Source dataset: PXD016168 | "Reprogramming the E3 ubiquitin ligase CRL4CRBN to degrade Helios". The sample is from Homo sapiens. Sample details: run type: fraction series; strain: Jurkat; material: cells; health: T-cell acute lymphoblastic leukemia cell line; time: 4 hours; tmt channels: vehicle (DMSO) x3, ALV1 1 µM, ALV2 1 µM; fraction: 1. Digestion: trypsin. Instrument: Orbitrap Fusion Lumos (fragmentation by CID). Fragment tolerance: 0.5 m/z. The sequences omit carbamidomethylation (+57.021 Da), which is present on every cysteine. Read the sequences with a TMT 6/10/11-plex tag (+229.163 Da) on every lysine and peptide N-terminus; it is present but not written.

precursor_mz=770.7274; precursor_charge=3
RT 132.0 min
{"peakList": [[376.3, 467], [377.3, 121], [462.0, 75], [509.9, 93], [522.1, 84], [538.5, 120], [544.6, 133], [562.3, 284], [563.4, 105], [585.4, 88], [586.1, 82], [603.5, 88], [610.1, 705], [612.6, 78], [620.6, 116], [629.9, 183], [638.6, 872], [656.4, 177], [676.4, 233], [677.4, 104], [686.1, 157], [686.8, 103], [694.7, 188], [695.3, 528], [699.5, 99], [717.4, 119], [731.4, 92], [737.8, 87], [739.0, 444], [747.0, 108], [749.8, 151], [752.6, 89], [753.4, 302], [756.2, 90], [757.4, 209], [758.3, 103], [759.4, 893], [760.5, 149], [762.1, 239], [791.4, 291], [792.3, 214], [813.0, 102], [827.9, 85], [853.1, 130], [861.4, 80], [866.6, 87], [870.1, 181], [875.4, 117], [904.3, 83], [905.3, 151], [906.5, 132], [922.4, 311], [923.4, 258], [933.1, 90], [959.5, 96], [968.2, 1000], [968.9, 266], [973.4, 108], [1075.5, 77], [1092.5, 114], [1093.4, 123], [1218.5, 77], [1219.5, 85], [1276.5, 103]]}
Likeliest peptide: VQQATSENMGLMDNWK [99%]
Modifications: only the fixed ones
Molecular formula: C93[13C]8H162N24[15N]2O31S2
Theoretical neutral mass: 2309.1550 Da
Intensity explained: 51%
Protein: CAP-Gly domain-containing linker protein 2 (CLIP2, Q9UDT6)
Protein's organism: Homo sapiens
Residues the ladder does not order: V1-Q3, S6-N8
Assigned peaks: 376.3 = y1, 377.3 = y1 13C, 462.0 = y5++, 544.6 = b8++, 562.3 = y2, 563.4 = y2 13C, 585.4 = b3, 610.1 = b9++, 612.6 = y8++, 638.6 = b10++, 656.4 = b4, 676.4 = y3, 677.4 = y3 13C, 686.1 = b11-H2O++, 695.3 = b11++, 757.4 = b5, 758.3 = b5 13C, 791.4 = y4, 827.9 = y12++, 875.4 = b14++, 922.4 = y5, 968.2 = b15++, 1075.5 = y7-NH3, 1092.5 = y7, 1218.5 = b9